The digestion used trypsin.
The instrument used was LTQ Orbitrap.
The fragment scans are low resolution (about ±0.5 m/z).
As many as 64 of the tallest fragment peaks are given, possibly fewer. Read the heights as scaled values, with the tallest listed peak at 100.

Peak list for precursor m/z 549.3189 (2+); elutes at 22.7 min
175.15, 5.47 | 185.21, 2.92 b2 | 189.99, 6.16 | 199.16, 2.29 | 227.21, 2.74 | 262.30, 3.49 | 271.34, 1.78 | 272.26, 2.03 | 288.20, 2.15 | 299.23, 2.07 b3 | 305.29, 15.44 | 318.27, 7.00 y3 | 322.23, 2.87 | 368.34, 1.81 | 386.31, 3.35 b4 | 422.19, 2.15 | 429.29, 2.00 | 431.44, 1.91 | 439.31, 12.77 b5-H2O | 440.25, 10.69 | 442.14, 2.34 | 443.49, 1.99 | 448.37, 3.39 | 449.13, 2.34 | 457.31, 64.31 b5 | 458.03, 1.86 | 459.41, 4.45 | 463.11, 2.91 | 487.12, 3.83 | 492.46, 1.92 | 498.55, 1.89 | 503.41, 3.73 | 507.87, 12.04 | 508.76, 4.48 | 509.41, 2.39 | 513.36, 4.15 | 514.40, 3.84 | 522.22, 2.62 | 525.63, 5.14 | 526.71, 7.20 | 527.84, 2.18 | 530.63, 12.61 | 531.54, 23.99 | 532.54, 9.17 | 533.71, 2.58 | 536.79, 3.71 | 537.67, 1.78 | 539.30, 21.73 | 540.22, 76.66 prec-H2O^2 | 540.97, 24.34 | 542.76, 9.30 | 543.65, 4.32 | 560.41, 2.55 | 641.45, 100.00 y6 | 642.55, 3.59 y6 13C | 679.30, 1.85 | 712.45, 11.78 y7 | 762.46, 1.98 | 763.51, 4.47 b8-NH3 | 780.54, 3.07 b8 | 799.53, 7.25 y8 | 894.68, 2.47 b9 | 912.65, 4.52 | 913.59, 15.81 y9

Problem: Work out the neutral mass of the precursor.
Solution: With 1.00728 as the proton mass, (m/z − 1.00728) × 2 = 1096.623 Da.

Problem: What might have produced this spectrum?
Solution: LANSAPLINGK
Reliability: 99%

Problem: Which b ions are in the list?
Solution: b2, b3, b4, b5, b8 and b9.